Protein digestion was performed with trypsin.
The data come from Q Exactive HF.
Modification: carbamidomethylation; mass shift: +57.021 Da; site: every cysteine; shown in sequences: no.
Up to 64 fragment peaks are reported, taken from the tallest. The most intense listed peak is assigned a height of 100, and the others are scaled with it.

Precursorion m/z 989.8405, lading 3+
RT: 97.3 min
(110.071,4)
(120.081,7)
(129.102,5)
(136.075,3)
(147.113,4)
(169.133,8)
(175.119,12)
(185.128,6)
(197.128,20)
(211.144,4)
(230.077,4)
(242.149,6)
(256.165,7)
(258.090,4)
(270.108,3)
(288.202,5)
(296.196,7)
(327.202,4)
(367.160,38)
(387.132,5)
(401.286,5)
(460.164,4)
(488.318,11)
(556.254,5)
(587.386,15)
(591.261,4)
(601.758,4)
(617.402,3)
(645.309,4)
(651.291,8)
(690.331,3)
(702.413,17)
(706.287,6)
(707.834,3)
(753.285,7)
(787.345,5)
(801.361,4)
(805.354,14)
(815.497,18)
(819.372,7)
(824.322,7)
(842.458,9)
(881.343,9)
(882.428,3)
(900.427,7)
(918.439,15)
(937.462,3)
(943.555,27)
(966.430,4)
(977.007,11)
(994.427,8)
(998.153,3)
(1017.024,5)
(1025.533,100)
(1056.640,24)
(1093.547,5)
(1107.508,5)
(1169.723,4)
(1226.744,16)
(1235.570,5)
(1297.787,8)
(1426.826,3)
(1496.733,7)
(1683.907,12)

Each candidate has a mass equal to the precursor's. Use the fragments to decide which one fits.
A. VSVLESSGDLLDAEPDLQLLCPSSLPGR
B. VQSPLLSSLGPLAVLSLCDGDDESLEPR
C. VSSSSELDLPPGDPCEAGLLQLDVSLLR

Final answer: C, VSSSSELDLPPGDPCEAGLLQLDVSLLR.

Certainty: 99%
Ion assignments:
y1: 175.119
internal LP: 211.144
internal LQ: 242.149
internal PC: 258.090
internal PGD: 270.108
y2: 288.202
internal PPGD: 367.160
internal PCE: 387.132
y3: 401.286
y4: 488.318
y5: 587.386
b7: 690.331
y6: 702.413
b8-18: 787.345
b8: 805.354
y7: 815.497
y15^2: 842.458
b9-18: 900.427
b9: 918.439
y8: 943.555
y18^2: 977.007
y19-17^2: 1017.024
y19^2: 1025.533
y9: 1056.640
y10: 1169.723
y11: 1226.744
y12: 1297.787
y13: 1426.826
y15: 1683.907